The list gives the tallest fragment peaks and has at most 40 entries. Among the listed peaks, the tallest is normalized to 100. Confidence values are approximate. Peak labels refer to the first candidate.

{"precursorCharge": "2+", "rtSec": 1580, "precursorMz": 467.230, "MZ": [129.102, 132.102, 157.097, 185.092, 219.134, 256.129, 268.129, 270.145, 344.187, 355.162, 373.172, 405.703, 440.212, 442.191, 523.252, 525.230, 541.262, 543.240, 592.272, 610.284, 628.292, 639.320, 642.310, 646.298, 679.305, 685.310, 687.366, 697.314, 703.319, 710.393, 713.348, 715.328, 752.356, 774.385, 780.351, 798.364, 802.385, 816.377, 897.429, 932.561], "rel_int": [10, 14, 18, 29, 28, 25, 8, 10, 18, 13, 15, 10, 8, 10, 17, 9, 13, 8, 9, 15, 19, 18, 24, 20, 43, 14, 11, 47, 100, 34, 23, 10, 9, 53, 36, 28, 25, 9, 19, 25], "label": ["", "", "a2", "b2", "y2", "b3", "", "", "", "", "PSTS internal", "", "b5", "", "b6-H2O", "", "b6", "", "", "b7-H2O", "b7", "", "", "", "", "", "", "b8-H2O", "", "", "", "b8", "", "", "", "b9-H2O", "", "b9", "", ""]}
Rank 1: SPAPSTSSTV, 98%
Elemental formula: C38H64N10O17 | Theoretical neutral mass: 932.4451 Da | Explained intensity: 33% | Cleavages seen: 7 of 9 | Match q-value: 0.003 | From protein: Gamma-interferon-inducible protein 16 (IFI16, Q16666) | Location: 106-115 | Species: Homo sapiens | Measured neutral mass: 932.445 Da

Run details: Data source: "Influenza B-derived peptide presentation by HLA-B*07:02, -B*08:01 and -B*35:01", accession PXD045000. The specimen is from Homo sapiens. Sample conditions: strain: C1R.B*07:02; material: B-lymphoblastoid cells; genotype: transfected with HLA-B*07:02; treatment: uninfected; extract: HLA class I peptides immunopurified with W6/32 antibody; fraction: pool 5. Digestion: none; peptides measured without protease treatment. The mass spectrometer was Q Exactive.